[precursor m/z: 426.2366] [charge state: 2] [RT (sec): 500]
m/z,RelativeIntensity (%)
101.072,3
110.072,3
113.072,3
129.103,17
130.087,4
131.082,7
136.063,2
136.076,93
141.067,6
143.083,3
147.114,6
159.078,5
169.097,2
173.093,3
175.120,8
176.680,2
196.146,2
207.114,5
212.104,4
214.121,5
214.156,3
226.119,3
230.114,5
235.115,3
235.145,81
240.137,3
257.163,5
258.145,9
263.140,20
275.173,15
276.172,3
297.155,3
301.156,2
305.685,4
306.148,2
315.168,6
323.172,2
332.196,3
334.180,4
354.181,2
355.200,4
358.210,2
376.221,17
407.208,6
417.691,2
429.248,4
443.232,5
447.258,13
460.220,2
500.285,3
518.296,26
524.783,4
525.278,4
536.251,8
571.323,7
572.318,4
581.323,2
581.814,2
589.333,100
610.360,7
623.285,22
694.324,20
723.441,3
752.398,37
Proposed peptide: VYAAATQK - 99%
Modified residues: none
Formula: C38H62N10O12
Calculated mass: 850.4549 Da
Cleavages seen: 7 of 7
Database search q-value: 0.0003
Source protein: Uncharacterized protein (C3Y92_18570, A0A4P6HQY1)
Neutral mass: 850.459 Da
Residues the ladder does not order: none
Fragment ions: 101.072 (imm Q), 129.103 (y1-H2O), 130.087 (y1-NH3), 136.076 (imm Y), 143.083 (int. AA), 147.114 (y1), 173.093 (int. AT), 212.104 (int. TQ-H2O), 214.121 (int. AAA), 230.114 (int. TQ), 235.145 (a2), 257.163 (y2-H2O), 258.145 (y2-NH3), 263.140 (b2), 275.173 (y2), 306.148 (int. YAA), 315.168 (int. AAAT), 334.180 (b3), 358.210 (y3-H2O), 376.221 (y3), 429.248 (y4-H2O), 447.258 (y4), 500.285 (y5-H2O), 518.296 (y5), 571.323 (y6-H2O), 589.333 (y6), 752.398 (y7)

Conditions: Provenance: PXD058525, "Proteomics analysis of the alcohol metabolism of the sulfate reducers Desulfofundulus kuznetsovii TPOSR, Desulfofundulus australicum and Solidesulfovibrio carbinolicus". The sample: material: cells; genotype: wild type; treatment: electron donor: methanol; dose: 20 mM; medium: sulfate basal medium with cobalt and vitamin B12; time: mid-exponential phase. enzyme=trypsin. MS instrument: Orbitrap Exploris 480 | fragmentation: HCD.